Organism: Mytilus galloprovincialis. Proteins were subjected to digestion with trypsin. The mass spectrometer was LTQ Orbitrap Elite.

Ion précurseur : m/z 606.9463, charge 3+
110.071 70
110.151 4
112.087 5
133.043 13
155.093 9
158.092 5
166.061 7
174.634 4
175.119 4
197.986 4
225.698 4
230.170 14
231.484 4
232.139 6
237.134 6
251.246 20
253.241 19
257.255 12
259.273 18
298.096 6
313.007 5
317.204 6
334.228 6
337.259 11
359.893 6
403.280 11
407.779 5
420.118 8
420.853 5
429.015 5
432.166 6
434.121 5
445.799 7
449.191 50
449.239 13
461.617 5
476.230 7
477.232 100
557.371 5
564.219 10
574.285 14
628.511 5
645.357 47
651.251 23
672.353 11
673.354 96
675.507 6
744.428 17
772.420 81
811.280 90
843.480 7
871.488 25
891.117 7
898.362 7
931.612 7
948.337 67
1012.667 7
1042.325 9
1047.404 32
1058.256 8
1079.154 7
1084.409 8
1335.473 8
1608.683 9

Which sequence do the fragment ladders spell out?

The precursor ion at m/z 606.9463 carries charge 3+, so its neutral mass is 1817.817 Da.

y ladder from the C-terminus, baseline water + proton = 19.018:
y1 175.119: +156.101 = R
y2 232.139: +57.020 = G
y4 449.191: +217.052 = perhaps C(+57.02) + G (order unknown)
y5 564.219: +115.028 = D
y6 651.251: +87.032 = S
y7 811.280: +160.029 = C(+57.02)
y8 948.337: +137.057 = H
y9 1047.404: +99.067 = V
Intact peptide (MH+) less the final y ion: 771.42 = an unresolved gap

The b ladder begins at 1.007 (a proton) and is read from the N-terminus:
b1 317.204: +316.197 = S with the terminal +229.16
b2 477.232: +160.028 = C(+57.02)
b3 574.285: +97.053 = P
b4 673.354: +99.069 = V
b5 772.420: +99.066 = V
b6 871.488: +99.068 = V

These singly charged ions give only part of the sequence: [+229.1629]-SC[+57.0215]PVVVHC[+57.0215]SD<gap 217.052>GR.

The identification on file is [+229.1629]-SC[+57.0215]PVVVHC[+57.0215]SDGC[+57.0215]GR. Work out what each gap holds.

217.052 Da is GC[+57.0215], whose residues add up to 217.052.
Peptide mass: 1817.817 Da (calculated).

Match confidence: secure, 99%
Marked peaks:
m/z 110.071: imm. H
m/z 112.087: imm. R-NH3
m/z 133.043: imm. C(cam)
m/z 158.092: y1-NH3
m/z 175.119: y1
m/z 230.170: tag ion
m/z 232.139: y2
m/z 237.134: internal VH
m/z 298.096: internal HC[+57.0215]
m/z 317.204: b1
m/z 420.118: internal C[+57.0215]SDG
m/z 432.166: y4-NH3
m/z 449.191: y4
m/z 449.239: a2
m/z 477.232: b2
m/z 564.219: y5
m/z 574.285: b3
m/z 645.357: a4
m/z 651.251: y6
m/z 673.354: b4
m/z 744.428: a5
m/z 772.420: b5
m/z 811.280: y7
m/z 871.488: b6
m/z 948.337: y8
m/z 1047.404: y9